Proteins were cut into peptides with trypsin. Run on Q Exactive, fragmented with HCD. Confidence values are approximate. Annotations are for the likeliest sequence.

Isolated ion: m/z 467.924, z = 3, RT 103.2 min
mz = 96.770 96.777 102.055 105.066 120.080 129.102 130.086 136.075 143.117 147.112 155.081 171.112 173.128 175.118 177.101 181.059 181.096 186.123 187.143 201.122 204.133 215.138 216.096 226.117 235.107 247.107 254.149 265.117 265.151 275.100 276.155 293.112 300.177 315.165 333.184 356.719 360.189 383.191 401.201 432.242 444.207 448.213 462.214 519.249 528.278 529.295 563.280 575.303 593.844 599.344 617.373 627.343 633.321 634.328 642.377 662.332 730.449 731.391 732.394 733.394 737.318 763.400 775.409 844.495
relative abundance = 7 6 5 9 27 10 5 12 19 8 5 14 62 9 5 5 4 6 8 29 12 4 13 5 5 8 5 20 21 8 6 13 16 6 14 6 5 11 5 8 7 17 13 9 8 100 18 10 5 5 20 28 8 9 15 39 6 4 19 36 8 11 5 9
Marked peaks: 147.11 y_1; 204.13 y_2; 462.21 y_4; 575.30 y_5; 662.33 y_6; 775.41 y_7; 528.28 b_5; 627.34 b_6; 130.09 y_1-NH3; 315.17 y_3-H2O; 444.21 y_4-H2O; 129.10 a_1; 186.12 a_2; 599.34 a_6; 102.06 immonium E
Peptide call: [Carbamidomethyl]-VGKEGVISLEEGK [less likely]; VGK[Carbamidomethyl]EGVISLEEGK [less likely]; VGKE[Carbamidomethyl]GVISLEEGK [less likely]
Measured neutral mass: 1400.750 Da